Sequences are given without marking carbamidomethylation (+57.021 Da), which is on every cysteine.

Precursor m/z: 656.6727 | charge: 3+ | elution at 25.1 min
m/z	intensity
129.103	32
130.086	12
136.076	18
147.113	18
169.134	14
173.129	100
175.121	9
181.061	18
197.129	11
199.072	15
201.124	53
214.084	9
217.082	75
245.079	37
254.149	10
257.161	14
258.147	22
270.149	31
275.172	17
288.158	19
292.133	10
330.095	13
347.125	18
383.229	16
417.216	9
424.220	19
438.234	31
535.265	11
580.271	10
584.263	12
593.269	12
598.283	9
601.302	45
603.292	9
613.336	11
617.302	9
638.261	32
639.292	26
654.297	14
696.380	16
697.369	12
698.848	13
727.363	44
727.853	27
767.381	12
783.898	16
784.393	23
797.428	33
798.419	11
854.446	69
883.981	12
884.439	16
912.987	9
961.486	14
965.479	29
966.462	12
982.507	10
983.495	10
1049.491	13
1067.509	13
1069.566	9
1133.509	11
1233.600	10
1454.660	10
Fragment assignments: 147.113 [y1 +K]; 696.380 [y6]; 961.486 [y9 +GHA]; 1233.600 [y12 +GSQ]; 617.302 [y12^2]; 698.848 [y13^2 +Y]; 727.363 [y14^2 +G]; 783.898 [y15^2 +I]; 201.124 [b2 +TV]; 288.158 [b3 +S]; 129.103 [y1-H2O]; 130.086 [y1-NH3]; 270.149 [b3-H2O]; 383.229 [b4-H2O]; 173.129 [a2]; 136.076 [Y immonium]; 784.393 [y15^2 isotope]
Peptide candidates:
  TVSIIGYGSQGHAHANNLK via the M+1 peak	low, 45%
  TVSIIGYGSQ(+0.98)GHAHANNLK	very low, 5%
  none of these	low, 50%
Either deamidation, or the instrument picked a heavier isotope.

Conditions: The sample: organism: Paraescarpia echinospica with endosymbiont; material: trophosome; setting: deep-sea cold seep. The digest was prepared with trypsin. Instrument used: LTQ Orbitrap.